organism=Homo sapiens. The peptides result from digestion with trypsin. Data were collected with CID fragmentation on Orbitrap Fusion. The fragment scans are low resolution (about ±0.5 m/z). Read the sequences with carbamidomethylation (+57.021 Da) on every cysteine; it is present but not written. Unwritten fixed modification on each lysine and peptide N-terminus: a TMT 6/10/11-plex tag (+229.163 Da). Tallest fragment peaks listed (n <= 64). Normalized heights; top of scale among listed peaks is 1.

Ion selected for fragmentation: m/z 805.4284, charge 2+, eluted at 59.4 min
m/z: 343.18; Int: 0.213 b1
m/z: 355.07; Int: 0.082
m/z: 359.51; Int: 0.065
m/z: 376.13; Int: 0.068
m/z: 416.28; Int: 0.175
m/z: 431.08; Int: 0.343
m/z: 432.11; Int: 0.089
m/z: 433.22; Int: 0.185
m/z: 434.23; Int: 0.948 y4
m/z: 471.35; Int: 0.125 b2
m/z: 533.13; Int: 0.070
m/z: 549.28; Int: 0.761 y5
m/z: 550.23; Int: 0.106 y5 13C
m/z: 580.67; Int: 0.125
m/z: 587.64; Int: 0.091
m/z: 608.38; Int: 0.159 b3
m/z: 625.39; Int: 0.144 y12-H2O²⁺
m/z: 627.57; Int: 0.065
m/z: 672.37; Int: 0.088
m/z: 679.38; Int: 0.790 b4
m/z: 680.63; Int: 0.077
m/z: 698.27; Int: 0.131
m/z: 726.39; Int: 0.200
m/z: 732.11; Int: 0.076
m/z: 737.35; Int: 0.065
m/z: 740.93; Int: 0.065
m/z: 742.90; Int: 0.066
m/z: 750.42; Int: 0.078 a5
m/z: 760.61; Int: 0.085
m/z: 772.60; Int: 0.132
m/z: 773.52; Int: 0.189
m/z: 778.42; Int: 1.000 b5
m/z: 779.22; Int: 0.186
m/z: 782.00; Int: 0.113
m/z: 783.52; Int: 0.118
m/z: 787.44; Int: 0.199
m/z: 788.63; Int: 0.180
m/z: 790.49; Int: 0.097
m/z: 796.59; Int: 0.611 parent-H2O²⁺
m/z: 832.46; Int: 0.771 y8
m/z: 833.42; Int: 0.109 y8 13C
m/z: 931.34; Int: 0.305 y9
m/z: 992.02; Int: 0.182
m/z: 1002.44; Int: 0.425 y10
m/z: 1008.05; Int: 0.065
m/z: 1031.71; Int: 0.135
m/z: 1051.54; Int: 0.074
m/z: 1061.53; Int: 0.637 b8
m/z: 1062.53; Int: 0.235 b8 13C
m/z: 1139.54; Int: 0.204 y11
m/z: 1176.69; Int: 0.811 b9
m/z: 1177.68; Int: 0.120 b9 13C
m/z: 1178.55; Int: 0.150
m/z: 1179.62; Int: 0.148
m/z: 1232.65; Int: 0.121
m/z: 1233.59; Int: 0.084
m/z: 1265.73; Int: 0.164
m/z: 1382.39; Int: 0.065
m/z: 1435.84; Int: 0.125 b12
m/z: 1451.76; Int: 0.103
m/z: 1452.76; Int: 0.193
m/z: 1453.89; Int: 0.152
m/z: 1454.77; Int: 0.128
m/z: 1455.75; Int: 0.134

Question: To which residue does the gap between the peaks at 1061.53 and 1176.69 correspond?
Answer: The residue mass of aspartate (D) is 115.03, which matches the gap of 115.16.

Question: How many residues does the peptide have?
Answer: The peptide is 13 residues long.

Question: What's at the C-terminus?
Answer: Arginine (R)

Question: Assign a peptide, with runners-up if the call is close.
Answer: LQHAVPADDGTTR (secure, 99%)

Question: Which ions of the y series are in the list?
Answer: y4, y5, y8, y9, y10 and y11.

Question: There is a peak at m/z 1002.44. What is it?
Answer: m/z 1002.44 is assigned as y10, that is, the last 10 residues (AVPADDGTTR), charge 1+.